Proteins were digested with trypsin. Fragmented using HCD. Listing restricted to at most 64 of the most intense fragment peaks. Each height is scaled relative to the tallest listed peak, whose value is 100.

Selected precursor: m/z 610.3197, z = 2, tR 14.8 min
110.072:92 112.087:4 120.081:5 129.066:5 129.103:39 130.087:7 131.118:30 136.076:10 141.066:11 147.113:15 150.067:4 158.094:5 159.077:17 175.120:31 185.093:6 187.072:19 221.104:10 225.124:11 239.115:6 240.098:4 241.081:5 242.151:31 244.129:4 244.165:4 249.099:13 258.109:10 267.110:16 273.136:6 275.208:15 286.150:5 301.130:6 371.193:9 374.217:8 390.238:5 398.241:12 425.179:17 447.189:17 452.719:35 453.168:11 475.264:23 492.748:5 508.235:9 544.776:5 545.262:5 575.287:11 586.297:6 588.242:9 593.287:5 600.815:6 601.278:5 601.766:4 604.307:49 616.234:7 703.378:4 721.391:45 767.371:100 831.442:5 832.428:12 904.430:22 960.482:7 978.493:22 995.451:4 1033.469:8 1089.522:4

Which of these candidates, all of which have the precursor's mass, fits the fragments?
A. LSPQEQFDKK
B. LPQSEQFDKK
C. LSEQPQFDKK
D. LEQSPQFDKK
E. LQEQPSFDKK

It's E: LQEQPSFDKK.

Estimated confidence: confident
Annotation: Imm-F = 120.081, y1-H2O = 129.103, y1-NH3 = 130.087, y1 = 147.113, b2-NH3 = 225.124, b2 = 242.151, y2 = 275.208, b3 = 371.193, y3 = 390.238, int(PSFD) = 447.189, y9-H2O^2 = 544.776, y9-NH3^2 = 545.262, int(PSFDK) = 575.287, y6-H2O = 703.378, y6 = 721.391, y7-H2O = 831.442, y7-NH3 = 832.428, y8-H2O = 960.482, y8 = 978.493, y9-NH3 = 1089.522